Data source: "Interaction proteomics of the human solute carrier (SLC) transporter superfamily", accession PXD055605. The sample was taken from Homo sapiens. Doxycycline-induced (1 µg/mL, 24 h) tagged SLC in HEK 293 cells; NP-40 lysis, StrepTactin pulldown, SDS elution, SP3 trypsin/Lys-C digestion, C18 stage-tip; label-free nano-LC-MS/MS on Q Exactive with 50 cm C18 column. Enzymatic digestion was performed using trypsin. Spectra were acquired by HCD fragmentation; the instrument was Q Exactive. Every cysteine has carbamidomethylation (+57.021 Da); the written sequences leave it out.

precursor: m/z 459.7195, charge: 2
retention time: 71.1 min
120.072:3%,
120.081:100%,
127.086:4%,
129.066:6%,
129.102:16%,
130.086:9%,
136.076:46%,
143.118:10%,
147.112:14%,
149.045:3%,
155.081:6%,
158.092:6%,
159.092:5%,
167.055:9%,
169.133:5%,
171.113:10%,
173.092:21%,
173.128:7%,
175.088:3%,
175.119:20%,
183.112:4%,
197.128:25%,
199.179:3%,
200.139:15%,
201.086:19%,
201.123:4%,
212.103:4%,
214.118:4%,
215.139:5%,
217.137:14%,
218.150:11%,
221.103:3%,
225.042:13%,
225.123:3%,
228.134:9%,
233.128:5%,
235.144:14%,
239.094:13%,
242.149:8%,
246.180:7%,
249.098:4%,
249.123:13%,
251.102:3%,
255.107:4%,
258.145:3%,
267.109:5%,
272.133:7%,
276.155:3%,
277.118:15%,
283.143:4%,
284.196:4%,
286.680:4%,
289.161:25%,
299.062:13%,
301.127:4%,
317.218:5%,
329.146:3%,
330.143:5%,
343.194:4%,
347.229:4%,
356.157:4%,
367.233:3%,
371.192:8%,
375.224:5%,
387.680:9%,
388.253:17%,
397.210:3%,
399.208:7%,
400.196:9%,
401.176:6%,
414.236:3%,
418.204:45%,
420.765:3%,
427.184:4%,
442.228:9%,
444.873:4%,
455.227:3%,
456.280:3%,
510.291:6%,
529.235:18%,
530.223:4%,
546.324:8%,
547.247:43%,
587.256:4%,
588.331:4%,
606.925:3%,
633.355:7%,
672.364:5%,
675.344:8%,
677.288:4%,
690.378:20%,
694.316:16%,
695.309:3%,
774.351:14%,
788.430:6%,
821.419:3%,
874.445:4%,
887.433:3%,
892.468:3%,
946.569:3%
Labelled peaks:
175.119 → y1
289.161 → y2
418.204 → y3
547.247 → y4
694.316 → y5
225.123 → b2
158.092 → y1-NH3
272.133 → y2-NH3
400.196 → y3-H2O
401.176 → y3-NH3
529.235 → y4-H2O
530.223 → y4-NH3
677.288 → y5-NH3
197.128 → a2
120.081 → imm. F
Top hit: [-17.0265]-QIFEENR
Assignment confidence: firm
Chemical formula: C40H59N11O14
Mass error: +0.2 ppm
Explained intensity: 35%
Cleavages seen: 5 of 6
Taxon: Homo sapiens